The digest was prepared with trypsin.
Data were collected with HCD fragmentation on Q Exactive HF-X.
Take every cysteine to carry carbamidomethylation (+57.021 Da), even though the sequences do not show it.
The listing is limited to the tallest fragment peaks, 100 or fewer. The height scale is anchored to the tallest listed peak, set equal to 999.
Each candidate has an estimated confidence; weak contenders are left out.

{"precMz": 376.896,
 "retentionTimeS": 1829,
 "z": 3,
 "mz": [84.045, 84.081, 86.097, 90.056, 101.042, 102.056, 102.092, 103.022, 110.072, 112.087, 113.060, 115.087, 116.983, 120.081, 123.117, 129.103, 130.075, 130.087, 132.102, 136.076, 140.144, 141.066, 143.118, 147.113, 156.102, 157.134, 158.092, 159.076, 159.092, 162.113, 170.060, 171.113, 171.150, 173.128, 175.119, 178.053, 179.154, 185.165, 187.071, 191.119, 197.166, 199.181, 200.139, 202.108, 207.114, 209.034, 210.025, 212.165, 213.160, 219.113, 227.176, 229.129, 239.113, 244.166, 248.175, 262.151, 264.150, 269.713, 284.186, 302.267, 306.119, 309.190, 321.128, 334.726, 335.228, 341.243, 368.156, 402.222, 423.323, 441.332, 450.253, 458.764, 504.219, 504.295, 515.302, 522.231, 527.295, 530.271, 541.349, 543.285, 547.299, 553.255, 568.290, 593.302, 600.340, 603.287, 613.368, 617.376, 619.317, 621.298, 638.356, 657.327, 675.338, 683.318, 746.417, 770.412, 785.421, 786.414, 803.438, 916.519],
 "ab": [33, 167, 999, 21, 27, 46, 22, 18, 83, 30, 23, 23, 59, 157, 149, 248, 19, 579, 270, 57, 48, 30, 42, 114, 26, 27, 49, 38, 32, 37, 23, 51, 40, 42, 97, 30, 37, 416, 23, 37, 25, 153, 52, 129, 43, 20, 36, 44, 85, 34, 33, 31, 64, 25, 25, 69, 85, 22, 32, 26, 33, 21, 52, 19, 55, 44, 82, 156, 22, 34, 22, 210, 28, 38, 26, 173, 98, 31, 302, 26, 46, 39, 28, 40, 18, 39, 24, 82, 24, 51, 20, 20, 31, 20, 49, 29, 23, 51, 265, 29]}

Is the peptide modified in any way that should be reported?
No.

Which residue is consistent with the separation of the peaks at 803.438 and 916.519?
Delta = 113.081; match: leucine or isoleucine (L/I) (residue mass 113.084).

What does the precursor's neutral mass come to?
Neutral mass: 1127.666 Da; formula: (m/z − 1.00728) × 3.

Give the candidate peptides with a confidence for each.
VILGESRLNK, near certain

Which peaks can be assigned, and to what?
* 147.113 = y1
* 617.376 = y5
* 309.190 = y5(2+)
* 746.417 = y6
* 803.438 = y7
* 402.222 = y7(2+)
* 916.519 = y8
* 458.764 = y8(2+)
* 515.302 = y9(2+)
* 213.160 = b2
* 129.103 = y1-H2O
* 130.087 = y1-NH3
* 785.421 = y7-H2O
* 786.414 = y7-NH3
* 450.253 = y8-NH3(2+)
* 185.165 = a2
* 143.118 = int. LG-CO
* 159.076 = int. GE-CO
* 171.113 = int. LG
* 187.071 = int. GE
* 199.181 = int. IL-CO
* 227.176 = int. IL
* 84.045 = E-H2O immonium
* 84.081 = K-NH3 immonium
* 86.097 = L/I immonium
* 102.056 = E immonium
* 112.087 = R-NH3 immonium

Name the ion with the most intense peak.
For m/z 86.097, the assignment is L/I immonium: the immonium ion of leucine or isoleucine.

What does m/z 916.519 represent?
m/z 916.519 corresponds to y8, i.e. the last 8 residues (LGESRLNK), charge 1+.

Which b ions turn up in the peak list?
b2.